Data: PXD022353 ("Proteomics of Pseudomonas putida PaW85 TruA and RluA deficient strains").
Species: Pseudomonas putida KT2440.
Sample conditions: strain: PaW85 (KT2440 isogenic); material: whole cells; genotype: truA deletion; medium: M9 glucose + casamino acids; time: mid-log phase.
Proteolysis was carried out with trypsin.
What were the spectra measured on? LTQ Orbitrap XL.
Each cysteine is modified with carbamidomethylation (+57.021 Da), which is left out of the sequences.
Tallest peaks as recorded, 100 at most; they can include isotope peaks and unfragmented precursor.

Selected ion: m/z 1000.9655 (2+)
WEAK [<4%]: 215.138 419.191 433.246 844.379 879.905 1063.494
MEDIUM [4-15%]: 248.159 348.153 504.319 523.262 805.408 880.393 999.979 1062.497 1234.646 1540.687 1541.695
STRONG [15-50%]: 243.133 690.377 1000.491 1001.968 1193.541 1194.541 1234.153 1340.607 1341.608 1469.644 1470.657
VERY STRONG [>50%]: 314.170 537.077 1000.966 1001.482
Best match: LEAFAEFMEENGEKQTK, 99%
Modified residues: none; Formula: C87H133N21O31S; Error: -1.6 ppm; Matched intensity: 58%; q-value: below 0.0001; Organism: Pseudomonas putida; Observed mass: 1999.916 Da; Residues the ladder does not order: L1-E2, E9-N11, G12-E13, K14-Q15, T16-K17
Annotated peaks: precursor++ (1000.966) | b3 (314.170) | b2 (243.133) | y11 13C (1341.608) | y11 (1340.607) | y12 (1469.644) | y12 13C (1470.657) | y6 (690.377) | y10 (1193.541) | y10 13C (1194.541) | y13 13C (1541.695) | y9 (1062.497) | y13 (1540.687) | internal EAF (348.153) | y2 (248.159) | y4 (504.319) | y15++ (879.905) | y9 13C (1063.494) | y14++ (844.379) | internal EAFA (419.191) | a2 (215.138)